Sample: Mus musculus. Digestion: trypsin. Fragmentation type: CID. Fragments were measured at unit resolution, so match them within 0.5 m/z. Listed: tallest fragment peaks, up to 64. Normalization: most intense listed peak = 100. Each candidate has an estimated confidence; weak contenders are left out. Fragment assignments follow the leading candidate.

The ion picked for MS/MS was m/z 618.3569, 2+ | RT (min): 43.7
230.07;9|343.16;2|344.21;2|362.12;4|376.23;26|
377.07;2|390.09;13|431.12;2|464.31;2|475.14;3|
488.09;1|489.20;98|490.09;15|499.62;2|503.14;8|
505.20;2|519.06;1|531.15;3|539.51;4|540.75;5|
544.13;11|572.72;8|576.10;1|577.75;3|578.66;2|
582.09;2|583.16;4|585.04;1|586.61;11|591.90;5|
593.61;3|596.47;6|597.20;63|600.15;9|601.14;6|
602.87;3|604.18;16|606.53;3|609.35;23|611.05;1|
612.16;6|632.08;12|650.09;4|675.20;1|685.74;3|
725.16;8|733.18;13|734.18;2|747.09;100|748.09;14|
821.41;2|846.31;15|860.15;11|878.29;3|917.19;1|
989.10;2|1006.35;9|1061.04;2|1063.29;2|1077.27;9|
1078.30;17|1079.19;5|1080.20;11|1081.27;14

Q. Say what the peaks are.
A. b5 (747.09), y2 (489.20), y1 (376.23), precursor-H2O 2+ (609.35), y2 13C (490.09), b5 13C (748.09), b4-H2O (632.08), b6 (860.15), b3-H2O (503.14), b4 (650.09)

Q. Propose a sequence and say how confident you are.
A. [TMT6plex]-M[Oxidation]SGEPIK[TMT6plex]
Confidence in the match: probable

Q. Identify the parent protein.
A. Regulation of nuclear pre-mRNA domain-containing protein 2 (Rprd2, Q6NXI6), residues 1116 to 1122.

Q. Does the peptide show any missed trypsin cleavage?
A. Zero missed sites.